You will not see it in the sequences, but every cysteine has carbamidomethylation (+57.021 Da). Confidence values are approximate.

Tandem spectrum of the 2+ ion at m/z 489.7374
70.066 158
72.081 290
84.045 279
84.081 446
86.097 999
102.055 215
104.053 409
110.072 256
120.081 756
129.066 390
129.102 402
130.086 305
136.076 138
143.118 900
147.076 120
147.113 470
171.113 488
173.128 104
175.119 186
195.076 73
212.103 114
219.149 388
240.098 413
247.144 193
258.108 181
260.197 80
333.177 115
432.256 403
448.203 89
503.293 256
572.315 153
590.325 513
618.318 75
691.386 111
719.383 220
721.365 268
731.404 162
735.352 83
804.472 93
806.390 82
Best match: EQMSAGSLR (99%)
Modified residues: none; Matched intensity: 38%; Bond coverage: 5 of 8; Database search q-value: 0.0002; Protein: Probable imidazolonepropionase (amdhd1, A0A8P4KDE5); Species: Dicentrarchus labrax; Observed mass: 977.460 Da; Order not shown by the fragments: E1-Q2, G6-L8
Ions assigned:
86.10: Imm-L/I
590.33: y(6)+
240.10: b(2)-H2O+
104.05: Imm-M
432.26: y(4)+
84.05: Imm-E-H2O
721.37: y(7)+
503.29: y(5)+
102.06: a(1)+
175.12: y(1)+
258.11: b(2)+
572.32: y(6)-H2O+

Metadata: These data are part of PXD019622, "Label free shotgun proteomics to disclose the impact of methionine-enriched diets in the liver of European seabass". The sample was obtained from Dicentrarchus labrax. Sample details: material: liver; time: 85 days of feeding. Digest: trypsin. Instrument of acquisition: Q Exactive.